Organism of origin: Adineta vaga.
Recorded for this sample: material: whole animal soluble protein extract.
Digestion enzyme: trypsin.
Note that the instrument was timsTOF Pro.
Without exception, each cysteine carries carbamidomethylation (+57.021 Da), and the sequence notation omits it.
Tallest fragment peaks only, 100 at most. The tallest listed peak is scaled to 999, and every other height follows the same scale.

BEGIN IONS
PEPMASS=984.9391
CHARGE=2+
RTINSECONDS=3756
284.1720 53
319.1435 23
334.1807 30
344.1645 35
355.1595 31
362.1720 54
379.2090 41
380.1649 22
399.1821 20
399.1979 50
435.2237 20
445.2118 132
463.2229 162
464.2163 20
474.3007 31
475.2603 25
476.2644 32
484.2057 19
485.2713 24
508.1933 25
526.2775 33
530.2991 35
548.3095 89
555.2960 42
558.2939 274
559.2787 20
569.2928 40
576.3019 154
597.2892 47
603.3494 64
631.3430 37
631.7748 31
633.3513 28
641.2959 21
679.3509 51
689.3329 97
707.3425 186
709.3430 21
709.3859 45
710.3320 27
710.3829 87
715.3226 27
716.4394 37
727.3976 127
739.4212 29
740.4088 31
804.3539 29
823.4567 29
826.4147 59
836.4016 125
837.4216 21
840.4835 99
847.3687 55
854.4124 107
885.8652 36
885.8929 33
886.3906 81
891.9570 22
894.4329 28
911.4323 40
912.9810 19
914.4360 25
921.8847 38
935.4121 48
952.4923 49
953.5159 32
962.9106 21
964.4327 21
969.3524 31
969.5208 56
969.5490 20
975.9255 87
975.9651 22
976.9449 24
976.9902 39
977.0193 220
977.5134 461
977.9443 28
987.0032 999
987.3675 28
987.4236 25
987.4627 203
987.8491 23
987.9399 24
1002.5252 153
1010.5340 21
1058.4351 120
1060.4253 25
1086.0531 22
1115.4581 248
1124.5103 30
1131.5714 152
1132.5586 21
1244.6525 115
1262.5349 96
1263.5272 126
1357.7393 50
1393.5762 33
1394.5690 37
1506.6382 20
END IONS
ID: TPYTIMFGPDMCGVDHK, almost certain, 99%
PTMs: only the fixed ones; Chemical formula: C86H129N21O26S3; Calculated monoisotopic mass: 1967.8580 Da; Matched intensity: 37%; Order not fixed by the main ion series: T1-P2, P9-M11, G13-V14, H16-K17
Assigned peaks: 284.17 = y2, 334.18 = a3, 344.16 = b3-H2O, 362.17 = b3, 399.20 = y3, 435.22 = a4, 445.21 = b4-H2O, 463.22 = b4, 548.31 = a5, 555.30 = y5, 558.29 = b5-H2O, 576.30 = b5, 631.77 = y11²⁺, 679.35 = a6, 689.33 = b6-H2O, 707.34 = b6, 715.32 = y6, 804.35 = y14²⁺, 826.41 = a7, 836.40 = b7-H2O, 854.41 = b7, 885.89 = y15²⁺, 911.43 = b8, 975.93 = precursor-H2O²⁺, 1058.44 = y9, 1115.46 = y10, 1262.53 = y11, 1263.53 = y11 iso1, 1393.58 = y12, 1394.57 = y12 iso1, 1506.64 = y13